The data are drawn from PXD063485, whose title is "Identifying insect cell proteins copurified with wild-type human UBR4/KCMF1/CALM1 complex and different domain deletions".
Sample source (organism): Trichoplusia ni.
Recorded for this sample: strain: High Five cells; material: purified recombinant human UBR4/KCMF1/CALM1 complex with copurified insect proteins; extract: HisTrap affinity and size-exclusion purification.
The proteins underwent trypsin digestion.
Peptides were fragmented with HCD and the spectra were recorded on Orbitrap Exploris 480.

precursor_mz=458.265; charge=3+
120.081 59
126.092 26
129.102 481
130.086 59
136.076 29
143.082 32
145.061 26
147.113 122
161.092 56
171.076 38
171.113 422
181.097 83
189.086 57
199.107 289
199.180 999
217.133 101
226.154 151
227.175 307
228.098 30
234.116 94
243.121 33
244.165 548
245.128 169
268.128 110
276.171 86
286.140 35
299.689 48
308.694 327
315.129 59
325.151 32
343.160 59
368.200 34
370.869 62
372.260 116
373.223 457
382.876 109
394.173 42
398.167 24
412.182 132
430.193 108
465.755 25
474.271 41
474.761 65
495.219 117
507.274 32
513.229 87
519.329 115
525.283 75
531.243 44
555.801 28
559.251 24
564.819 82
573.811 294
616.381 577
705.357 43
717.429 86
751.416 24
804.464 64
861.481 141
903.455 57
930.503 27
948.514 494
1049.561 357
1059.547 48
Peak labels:
F immonium 120.081
y1-H2O 129.102
y1-NH3 130.086
internal-SG 145.061
y1 147.113
internal-TS-CO 161.092
internal-TS-H2O 171.076
internal-PT-CO 171.113
internal-PT-H2O 181.097
internal-TS 189.086
internal-PT 199.107
a2 199.180
internal-PF-CO 217.133
y2-H2O 226.154
b2 227.175
y2 244.165
internal-PF 245.128
internal-PTS-H2O 268.128
internal-FK 276.171
internal-PTS 286.140
y5²⁺ 308.694
internal-PTSG 343.160
y3 372.260
internal-PFK 373.223
y11³⁺ 382.876
internal-PTSGS 430.193
y9-H2O²⁺ 465.755
internal-TPFK 474.271
y9²⁺ 474.761
y4 519.329
y10²⁺ 525.283
internal-PTSGST 531.243
y11²⁺ 573.811
y5 616.381
y6 717.429
y7 804.464
y8 861.481
y9-H2O 930.503
y9 948.514
y10 1049.561
Peptide: ILPTSGSTPFKPK [very high]
PTMs: none
Chemical formula: C64H105N15O18
Calculated mass: 1371.7762 Da
Intensity explained: 86%
Bond coverage: 11 of 12
Protein match: BMP-binding endothelial regulator protein (LOC113504659, A0A7E5WRU1)
Measured neutral mass: 1371.773 Da